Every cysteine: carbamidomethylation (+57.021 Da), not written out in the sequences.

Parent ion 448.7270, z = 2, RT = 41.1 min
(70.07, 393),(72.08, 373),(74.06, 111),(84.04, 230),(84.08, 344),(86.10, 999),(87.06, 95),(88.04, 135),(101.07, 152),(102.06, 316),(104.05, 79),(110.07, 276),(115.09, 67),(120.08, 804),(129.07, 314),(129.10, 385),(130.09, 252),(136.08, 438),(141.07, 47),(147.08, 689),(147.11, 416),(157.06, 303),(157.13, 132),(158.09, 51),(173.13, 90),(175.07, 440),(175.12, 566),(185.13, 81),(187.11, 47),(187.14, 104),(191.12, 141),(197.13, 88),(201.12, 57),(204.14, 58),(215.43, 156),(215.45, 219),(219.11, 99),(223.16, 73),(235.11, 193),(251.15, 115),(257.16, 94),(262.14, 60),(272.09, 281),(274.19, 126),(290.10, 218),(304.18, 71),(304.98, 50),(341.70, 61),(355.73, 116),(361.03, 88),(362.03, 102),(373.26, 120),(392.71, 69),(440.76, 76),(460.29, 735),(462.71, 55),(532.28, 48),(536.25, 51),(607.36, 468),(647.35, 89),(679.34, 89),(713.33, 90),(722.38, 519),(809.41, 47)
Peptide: SSDFSVVR
Conf.: confident
Mods: none; Precursor mass error: -0.6 ppm; Explained intensity: 46%; Bond coverage: 7 of 7
Fragment ions:
m/z 175.12: y1
m/z 274.19: y2
m/z 373.26: y3
m/z 460.29: y4
m/z 607.36: y5
m/z 304.18: y5++
m/z 722.38: y6
m/z 809.41: y7
m/z 175.07: b2
m/z 290.10: b3
m/z 158.09: y1-NH3
m/z 257.16: y2-NH3
m/z 157.06: b2-H2O
m/z 272.09: b3-H2O
m/z 147.08: a2
m/z 187.11: int SV
m/z 235.11: int FS
m/z 72.08: V immonium
m/z 88.04: D immonium
m/z 120.08: F immonium

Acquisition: The digestion used trypsin. Setup: Q Exactive HF-X, HCD.